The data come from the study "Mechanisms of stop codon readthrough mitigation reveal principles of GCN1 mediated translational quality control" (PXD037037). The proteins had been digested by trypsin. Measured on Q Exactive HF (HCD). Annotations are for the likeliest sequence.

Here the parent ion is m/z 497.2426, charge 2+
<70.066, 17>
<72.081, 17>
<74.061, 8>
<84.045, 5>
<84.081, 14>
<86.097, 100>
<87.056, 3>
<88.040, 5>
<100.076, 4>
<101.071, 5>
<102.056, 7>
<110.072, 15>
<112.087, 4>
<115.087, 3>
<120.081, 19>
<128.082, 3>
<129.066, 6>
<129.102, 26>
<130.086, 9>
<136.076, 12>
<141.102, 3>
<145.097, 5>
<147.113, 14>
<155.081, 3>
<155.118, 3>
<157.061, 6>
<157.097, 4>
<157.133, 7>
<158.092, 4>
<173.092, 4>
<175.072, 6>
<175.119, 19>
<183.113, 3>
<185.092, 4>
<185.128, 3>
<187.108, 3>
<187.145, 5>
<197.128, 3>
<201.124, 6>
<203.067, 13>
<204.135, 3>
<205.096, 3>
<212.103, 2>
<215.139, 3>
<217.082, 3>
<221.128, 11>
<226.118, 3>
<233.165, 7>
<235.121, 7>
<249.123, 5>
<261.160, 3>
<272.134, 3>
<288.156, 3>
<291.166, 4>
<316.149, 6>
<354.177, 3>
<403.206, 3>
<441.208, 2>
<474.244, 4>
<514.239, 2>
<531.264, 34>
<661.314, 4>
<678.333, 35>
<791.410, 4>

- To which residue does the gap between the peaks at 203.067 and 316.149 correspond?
  The step is 113.082; leucine or isoleucine (L/I) has residue mass 113.084 and matches it.

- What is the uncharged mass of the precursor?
  992.471 Da, obtained as 2 × (m/z − 1.00728).

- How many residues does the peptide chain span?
  Number of residues: 9.

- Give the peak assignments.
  [(175.119, "y1+ +R"), (403.206, "y3+ +NN"), (474.244, "y4+ +A"), (531.264, "y5+ +G"), (678.333, "y6+ +F"), (791.410, "y7+ +I"), (203.067, "b2+ +SD"), (316.149, "b3+ +I"), (158.092, "y1-NH3+"), (272.134, "y2-NH3+"), (514.239, "y5-NH3+"), (175.072, "a2+"), (288.156, "a3+"), (101.071, "int. GA-CO"), (129.066, "int. GA"), (205.096, "int. FG"), (233.165, "int. IF-CO"), (261.160, "int. IF"), (86.097, "immonium L/I"), (87.056, "immonium N"), (88.040, "immonium D"), (112.087, "immonium R-NH3"), (120.081, "immonium F")]

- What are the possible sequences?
  SDIFGANNR
Confidence: 99%

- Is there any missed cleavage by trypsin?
  Missed cleavages: none.